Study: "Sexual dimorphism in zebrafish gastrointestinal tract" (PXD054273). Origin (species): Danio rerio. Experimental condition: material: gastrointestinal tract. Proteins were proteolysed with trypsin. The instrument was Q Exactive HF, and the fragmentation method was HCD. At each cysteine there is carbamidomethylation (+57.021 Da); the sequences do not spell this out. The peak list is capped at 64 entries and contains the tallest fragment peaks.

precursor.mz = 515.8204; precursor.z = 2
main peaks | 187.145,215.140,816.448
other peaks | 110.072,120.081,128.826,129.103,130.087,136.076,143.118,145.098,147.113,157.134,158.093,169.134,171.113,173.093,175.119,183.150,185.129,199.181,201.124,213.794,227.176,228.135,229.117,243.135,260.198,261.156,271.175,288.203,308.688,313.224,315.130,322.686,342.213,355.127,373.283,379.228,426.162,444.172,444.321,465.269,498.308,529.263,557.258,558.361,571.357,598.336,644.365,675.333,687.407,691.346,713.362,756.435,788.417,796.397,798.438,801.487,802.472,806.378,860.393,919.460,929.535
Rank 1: KTPLM(+15.99)AILK
How sure: 90%
Mods: oxidation on M5 | Error: +0.6 ppm | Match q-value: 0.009 | Organism: Danio rerio | Measured neutral mass: 1029.626 Da | Stretches of unproven order: K1-T2, P3-M5
Fragment ions: 129.103 is y1-H2O; 130.087 is y1-NH3; 147.113 is y1; 260.198 is y2; 373.283 is y3; 444.321 is y4; 687.407 is y6-NH3; 801.487 is y7